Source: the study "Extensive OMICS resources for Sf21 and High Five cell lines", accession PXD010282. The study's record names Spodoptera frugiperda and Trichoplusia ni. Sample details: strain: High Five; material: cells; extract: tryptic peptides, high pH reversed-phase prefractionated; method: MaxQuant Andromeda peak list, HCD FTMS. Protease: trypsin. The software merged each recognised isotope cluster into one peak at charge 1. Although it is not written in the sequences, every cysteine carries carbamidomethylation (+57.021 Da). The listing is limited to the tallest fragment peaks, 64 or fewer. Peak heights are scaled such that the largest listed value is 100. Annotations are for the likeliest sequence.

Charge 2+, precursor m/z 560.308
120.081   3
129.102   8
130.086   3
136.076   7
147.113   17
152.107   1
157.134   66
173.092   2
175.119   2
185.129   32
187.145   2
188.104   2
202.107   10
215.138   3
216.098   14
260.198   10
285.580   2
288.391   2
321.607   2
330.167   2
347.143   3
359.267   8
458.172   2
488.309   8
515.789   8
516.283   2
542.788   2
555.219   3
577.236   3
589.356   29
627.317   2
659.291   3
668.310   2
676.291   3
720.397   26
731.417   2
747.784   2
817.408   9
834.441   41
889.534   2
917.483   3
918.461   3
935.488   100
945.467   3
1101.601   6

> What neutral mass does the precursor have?
Neutral mass = 2 × (m/z − 1.00728) = 1118.601 Da.

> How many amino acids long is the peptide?
Its length is 10 residues.

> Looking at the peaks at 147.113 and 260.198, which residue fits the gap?
Gap: 113.085 | Match: leucine or isoleucine (L/I) | Residue mass: 113.084

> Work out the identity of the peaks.
147.11 y(1)+ +K; 260.20 y(2)+ +L; 359.27 y(3)+ +V; 488.31 y(4)+ +E; 589.36 y(5)+ +T; 720.40 y(6)+ +M; 834.44 y(7)+ +N; 935.49 y(8)+ +T; 185.13 b(2)+ +AL; 129.10 y(1)-H2O+; 130.09 y(1)-NH3+; 817.41 y(7)-NH3+; 917.48 y(8)-H2O+; 918.46 y(8)-NH3+; 515.79 y(9)-H2O++; 157.13 a(2)+; 187.15 LT-CO internal; 188.10 TN-CO internal; 215.14 LT internal; 216.10 TN internal; 330.17 TEV internal

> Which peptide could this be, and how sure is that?
ALTNMTEVLK
How sure: 0.99

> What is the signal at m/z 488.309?
m/z: 488.309 | Ion: y(4)+ | Description: the last 4 residues (EVLK), charge 1+

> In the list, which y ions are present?
y1, y2, y3, y4, y5, y6, y7 and y8.

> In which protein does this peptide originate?
Pyridoxal-dependent decarboxylase domain-containing protein 1 (SFRICE_000915, A0A2H1VBZ8, Spodoptera frugiperda), residues 626 to 635 (not unique: other genes encoding it, 2).